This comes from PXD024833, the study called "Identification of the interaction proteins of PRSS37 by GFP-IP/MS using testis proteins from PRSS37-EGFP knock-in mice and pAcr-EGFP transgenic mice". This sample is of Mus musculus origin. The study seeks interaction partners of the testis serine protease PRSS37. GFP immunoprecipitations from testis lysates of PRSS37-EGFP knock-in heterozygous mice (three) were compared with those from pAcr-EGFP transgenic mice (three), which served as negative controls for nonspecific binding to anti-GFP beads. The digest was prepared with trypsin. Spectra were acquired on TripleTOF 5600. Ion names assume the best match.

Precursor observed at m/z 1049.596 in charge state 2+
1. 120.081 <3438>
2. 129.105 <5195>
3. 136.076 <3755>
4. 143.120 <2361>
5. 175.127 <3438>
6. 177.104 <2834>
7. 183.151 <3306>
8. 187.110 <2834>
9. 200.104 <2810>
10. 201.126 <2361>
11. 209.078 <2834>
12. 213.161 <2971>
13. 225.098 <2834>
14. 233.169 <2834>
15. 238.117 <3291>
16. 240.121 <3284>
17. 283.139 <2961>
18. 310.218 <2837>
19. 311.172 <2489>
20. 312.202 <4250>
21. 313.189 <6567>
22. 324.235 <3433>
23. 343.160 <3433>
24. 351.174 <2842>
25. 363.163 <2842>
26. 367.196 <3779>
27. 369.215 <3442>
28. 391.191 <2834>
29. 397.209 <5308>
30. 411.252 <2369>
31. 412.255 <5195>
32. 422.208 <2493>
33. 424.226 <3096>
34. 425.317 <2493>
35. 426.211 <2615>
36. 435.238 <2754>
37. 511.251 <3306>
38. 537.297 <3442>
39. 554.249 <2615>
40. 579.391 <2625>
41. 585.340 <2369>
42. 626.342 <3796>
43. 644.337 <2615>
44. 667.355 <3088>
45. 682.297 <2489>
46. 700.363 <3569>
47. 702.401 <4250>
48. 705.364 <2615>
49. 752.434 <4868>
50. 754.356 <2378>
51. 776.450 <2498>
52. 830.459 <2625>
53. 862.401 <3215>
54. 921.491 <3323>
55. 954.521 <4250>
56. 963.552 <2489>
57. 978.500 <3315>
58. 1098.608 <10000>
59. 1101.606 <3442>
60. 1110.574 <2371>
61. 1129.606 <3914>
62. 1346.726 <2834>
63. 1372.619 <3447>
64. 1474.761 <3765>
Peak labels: 1098.608 y10; 313.189 b3; 412.255 b4; 702.401 y6; 1474.761 y14; 120.081 immonium F; 1346.726 y12; 200.104 b2
Top hit: AQLVLVGATFPEGLNQLLSK
P(correct): 90%
Mods: none | Elemental formula: C96H160N24O28 | Intensity explained: 18% | Cleavages seen: 7 of 19